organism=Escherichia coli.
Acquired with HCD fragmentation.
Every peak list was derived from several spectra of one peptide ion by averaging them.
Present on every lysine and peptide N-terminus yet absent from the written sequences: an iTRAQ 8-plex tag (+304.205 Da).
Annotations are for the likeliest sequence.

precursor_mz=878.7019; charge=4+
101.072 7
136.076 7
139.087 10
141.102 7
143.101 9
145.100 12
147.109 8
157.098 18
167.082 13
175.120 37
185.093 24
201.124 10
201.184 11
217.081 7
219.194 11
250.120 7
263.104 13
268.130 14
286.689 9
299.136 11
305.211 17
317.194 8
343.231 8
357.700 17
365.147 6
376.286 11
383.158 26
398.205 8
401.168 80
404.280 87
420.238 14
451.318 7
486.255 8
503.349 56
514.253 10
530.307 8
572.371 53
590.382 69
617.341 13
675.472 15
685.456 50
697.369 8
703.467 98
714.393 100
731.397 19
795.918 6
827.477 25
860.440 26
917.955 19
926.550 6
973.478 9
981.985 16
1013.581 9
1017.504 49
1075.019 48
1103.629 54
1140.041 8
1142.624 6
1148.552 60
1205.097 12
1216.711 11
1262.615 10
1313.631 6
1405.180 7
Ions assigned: 714.393 y7 | 703.467 b4 | 404.280 b1 | 401.168 int PSTD | 590.382 b3 | 1148.552 y20^2 | 503.349 b2 | 1103.629 b8 | 572.371 b3-H2O | 685.456 b4-H2O | 1017.504 y18^2 | 1075.019 y19^2 | 175.120 y1 | 860.440 y15^2 | 827.477 y8 | 185.093 int PS | 731.397 y13^2 | 917.955 y16^2 | 157.098 int PS-CO | 305.211 whole tag | 357.700 y7^2 | 981.985 y17^2 | 675.472 a4 | 617.341 y6 | 167.082 int PS-H2O | 263.104 int FD | 1205.097 y21^2 | 376.286 a1 | 1216.711 b9 | 299.136 int PSN | 514.253 int PSTDI | 201.124 int SL | 1262.615 y22^2 | 973.478 y17-NH3^2 | 1013.581 y10 | 1140.041 y20-NH3^2 | 398.205 int PSNV | 317.194 y3 | 697.369 y7-NH3 | 530.307 y5 | 136.076 immonium Y | 1405.180 y25^2 | 101.072 immonium Q | 217.081 int TD | 795.918 y14^2 | 926.550 y9 | 1142.624 y11
Rank 1: VVSLPSTDIFDAQDEEYRESVLPSNVAAR
How sure: 99%
Formula: C146[13C]7H243N40[15N]O53
Theoretical neutral mass: 3510.7785 Da
Intensity explained: 88%
Bonds covered: 23 of 28
Protein: Transketolase 2 (tktB, P33570)
Location: 579-607
Taxon: Escherichia coli
Residues the ladder does not order: P5-T7, Y17-R18, N25-V26